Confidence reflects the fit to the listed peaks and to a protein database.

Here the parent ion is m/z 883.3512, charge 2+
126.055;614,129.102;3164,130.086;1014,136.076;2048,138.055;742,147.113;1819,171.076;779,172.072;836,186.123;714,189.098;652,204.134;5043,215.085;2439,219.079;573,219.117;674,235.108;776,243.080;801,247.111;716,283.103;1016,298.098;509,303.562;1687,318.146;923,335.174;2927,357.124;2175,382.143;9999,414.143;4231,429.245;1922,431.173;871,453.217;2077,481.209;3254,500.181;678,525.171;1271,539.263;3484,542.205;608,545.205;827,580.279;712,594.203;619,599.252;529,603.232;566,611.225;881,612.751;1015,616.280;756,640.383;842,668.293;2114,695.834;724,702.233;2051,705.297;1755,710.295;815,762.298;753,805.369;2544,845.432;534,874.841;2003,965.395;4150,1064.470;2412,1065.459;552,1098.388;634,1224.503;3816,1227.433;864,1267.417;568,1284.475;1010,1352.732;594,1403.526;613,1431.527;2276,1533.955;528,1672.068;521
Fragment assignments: 147.11: y1, 204.13: y2, 335.17: y3, 539.26: y5, 805.37: y7, 965.40: y8, 1064.47: y9, 1224.50: y10, 612.75: y10^2+, 705.30: y12^2+, 243.08: b2, 357.12: b3, 414.14: b4, 542.21: b5, 702.23: b6, 1098.39: b9, 1227.43: b10, 1284.48: b11, 1431.53: b12, 129.10: y1-18, 130.09: y1-17, 186.12: y2-18, 318.15: y3-17, 525.17: b5-17, 1267.42: b11-17, 215.09: a2, 1403.53: a12, 874.84: prec-17^2+, 172.07: int(NG), 298.10: int(C[Carbamidomethyl]H)
ID: C[Pyro-carbamidomethyl]VNGQC[Carbamidomethyl]VC[Carbamidomethyl]HEGFMGK
Confidence: 0.75
Next best: another sequence or form (prob. 0.25)

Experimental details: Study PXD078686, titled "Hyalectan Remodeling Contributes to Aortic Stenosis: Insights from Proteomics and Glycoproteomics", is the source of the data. Sampled organism(s): Homo sapiens. Experimental condition: material: aortic valve leaflet; extract: 4 M guanidine hydrochloride extract (core matrisome), deglycosylated. Peptides were produced with trypsin as the protease. Setup: Q Exactive HF, HCD.